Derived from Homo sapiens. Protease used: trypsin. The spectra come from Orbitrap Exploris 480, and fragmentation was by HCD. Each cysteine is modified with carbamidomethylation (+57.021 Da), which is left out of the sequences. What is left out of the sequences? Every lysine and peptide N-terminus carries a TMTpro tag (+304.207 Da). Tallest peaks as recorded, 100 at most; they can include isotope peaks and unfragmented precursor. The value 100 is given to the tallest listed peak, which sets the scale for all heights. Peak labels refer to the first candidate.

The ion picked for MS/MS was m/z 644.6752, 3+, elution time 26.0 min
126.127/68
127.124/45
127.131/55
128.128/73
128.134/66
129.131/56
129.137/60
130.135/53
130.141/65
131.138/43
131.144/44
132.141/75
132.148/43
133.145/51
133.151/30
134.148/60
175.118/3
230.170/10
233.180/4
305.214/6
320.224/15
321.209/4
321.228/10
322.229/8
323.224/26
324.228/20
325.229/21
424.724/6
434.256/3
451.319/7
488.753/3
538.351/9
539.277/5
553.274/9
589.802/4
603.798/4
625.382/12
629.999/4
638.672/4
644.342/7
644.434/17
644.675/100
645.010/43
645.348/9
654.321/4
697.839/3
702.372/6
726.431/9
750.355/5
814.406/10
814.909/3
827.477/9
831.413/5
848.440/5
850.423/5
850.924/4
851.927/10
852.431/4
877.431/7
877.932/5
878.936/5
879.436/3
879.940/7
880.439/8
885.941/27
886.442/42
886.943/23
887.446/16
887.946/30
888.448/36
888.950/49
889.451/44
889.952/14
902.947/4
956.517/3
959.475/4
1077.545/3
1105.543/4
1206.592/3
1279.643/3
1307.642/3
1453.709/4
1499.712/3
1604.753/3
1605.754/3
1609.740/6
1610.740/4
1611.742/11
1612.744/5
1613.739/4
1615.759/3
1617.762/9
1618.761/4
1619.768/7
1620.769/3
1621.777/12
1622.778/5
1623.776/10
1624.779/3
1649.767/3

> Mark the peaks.
451.32	y1 +K
538.35	y2 +S
625.38	y3 +S
726.43	y4 +T
827.48	y5 +T
956.52	y6 +E
434.26	b1 +E
848.44	b4 +REE
424.72	b4++
488.75	b5++ +Q
1105.54	b6 +E
553.27	b6++
1206.59	b7 +T
603.80	b7++
1307.64	b8 +T
654.32	b8++
697.84	b9++ +S
702.37	b3-NH3
831.41	b4-NH3
959.48	b5-NH3
1077.55	a6
1279.64	a8
638.67	precursor-H2O+++
644.68	precursor+++
305.21	whole tag
126.13	tag reporter
127.12	tag reporter
127.13	tag reporter
128.13	tag reporter
128.13	tag reporter
129.13	tag reporter
129.14	tag reporter
130.14	tag reporter
130.14	tag reporter
131.14	tag reporter
131.14	tag reporter
132.14	tag reporter
132.15	tag reporter
133.15	tag reporter
133.15	tag reporter
134.15	tag reporter
645.01	precursor+++ M+1
645.35	precursor+++ M+2

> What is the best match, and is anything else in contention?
{"EREEQETTSSK": "confident, 99%"}

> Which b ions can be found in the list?
b1, b4, b5, b6, b7, b8 and b9.

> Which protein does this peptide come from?
Nucleoprotein TPR (TPR, P12270), residues 565 to 575.